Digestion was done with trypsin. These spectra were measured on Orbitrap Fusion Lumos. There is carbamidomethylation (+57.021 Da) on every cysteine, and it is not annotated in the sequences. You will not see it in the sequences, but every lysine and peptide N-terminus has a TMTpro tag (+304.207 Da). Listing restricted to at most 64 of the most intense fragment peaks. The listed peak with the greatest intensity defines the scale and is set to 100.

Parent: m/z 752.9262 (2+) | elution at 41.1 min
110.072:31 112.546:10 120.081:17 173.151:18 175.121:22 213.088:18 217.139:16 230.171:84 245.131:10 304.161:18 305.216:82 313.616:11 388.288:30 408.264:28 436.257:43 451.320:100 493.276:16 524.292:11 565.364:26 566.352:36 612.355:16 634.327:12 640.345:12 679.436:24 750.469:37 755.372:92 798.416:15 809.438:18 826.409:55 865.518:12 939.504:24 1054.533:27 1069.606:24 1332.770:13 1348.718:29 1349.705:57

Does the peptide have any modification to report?
Modifications to report: none.

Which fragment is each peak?
120.08 imm F, 305.22 intact tag, 408.26 a1, 436.26 b1, 451.32 y1, 493.28 b2, 566.35 y2, 612.36 a3, 640.35 b3, 679.44 y3, 750.47 y4, 755.37 b4, 798.42 a5, 826.41 b5, 939.50 b6, 1054.53 b7

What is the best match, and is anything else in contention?
#1 MGFDAIDK (almost certain, 99%)

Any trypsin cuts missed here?
It has none.

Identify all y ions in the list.
y1, y2, y3 and y4.